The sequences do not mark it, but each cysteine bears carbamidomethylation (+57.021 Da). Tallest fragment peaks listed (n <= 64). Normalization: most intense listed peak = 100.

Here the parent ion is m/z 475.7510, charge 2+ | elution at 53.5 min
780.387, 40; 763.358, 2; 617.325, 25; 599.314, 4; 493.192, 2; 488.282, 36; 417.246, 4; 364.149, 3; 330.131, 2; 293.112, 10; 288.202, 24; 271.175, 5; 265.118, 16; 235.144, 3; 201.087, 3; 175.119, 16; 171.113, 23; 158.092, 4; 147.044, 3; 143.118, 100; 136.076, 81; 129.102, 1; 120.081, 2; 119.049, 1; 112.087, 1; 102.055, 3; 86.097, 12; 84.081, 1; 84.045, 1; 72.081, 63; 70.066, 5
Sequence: AVYEAELR [99%]
Modifications: none | Calculated monoisotopic mass: 949.4869 Da | Mass error: +0.6 ppm | Matched intensity: 97% | Protein match: Keratin 4 (krt4, F1QK60) | Residues: 249-256 | Observed mass: 949.487 Da
Fragment ions: 72.08 [immonium V], 84.05 [immonium E-H2O], 86.10 [immonium L/I], 102.06 [immonium E], 112.09 [immonium R-NH3], 136.08 [immonium Y], 143.12 [a_2], 158.09 [y_1-NH3], 171.11 [b_2], 175.12 [y_1], 201.09 [int. EA], 265.12 [int. YE-CO], 271.18 [y_2-NH3], 288.20 [y_2], 293.11 [int. YE], 330.13 [int. EAE], 364.15 [int. YEA], 417.25 [y_3], 488.28 [y_4], 493.19 [int. YEAE], 599.31 [y_5-H2O], 617.33 [y_5], 763.36 [y_6-NH3], 780.39 [y_6]

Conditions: This sample is of Danio rerio origin. The sample: material: whole larvae; time: 6 days post fertilization. Protease: trypsin. The measurements were made on Q Exactive.